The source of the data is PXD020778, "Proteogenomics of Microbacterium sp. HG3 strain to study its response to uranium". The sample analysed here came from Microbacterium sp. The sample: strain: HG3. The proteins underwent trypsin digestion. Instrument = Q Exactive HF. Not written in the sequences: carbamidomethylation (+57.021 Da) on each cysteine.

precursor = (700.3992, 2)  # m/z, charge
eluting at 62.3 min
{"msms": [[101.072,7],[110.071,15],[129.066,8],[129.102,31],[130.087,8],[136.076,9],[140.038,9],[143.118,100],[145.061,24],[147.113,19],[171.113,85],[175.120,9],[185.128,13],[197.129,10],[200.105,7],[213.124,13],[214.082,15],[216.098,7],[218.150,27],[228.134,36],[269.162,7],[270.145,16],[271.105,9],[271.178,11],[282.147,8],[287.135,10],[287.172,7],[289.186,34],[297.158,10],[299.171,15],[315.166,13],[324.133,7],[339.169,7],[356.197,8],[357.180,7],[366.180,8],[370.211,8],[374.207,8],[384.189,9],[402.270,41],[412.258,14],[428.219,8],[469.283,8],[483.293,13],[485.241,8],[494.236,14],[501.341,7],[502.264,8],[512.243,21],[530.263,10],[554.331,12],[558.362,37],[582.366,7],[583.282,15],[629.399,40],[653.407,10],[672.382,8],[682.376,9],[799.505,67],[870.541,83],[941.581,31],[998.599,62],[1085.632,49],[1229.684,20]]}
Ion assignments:
* 147.113 = y1 +K
* 218.150 = y2 +A
* 289.186 = y3 +A
* 402.270 = y4 +L
* 501.341 = y5 +V
* 558.362 = y6 +G
* 629.399 = y7 +A
* 799.505 = y9 +VA
* 870.541 = y10 +A
* 941.581 = y11 +A
* 998.599 = y12 +G
* 1085.632 = y13 +S
* 1229.684 = y15 +GS
* 171.113 = b2 +GL
* 228.134 = b3 +G
* 315.166 = b4 +S
* 129.102 = y1-H2O
* 130.087 = y1-NH3
* 271.178 = y3-H2O
* 297.158 = b4-H2O
* 384.189 = b5-H2O
* 512.243 = b7-H2O
* 583.282 = b8-H2O
* 143.118 = a2
* 287.172 = a4
* 101.072 = int(GA-CO)
* 129.066 = int(GA)
* 145.061 = int(GS)
* 185.128 = int(LA)
* 200.105 = int(GAA)
* 216.098 = int(SGA)
* 287.135 = int(SGAA)
* 299.171 = int(GAAV)
Peptide: GLGSSGAAVAAGVLAAK
Conf.: 99%
Could also be: nothing close
Molecular formula: C60H106N18O20
Monoisotopic mass: 1398.7831 Da
Error: +0.5 ppm
Intensity explained: 76%
Backbone bonds with an ion: 14 of 16
Protein: Homoserine kinase (thrB, A0AAJ5V917)
Residues: 107-123
Neutral mass: 1398.784 Da
Stretches of unproven order: G1-L2, V9-A10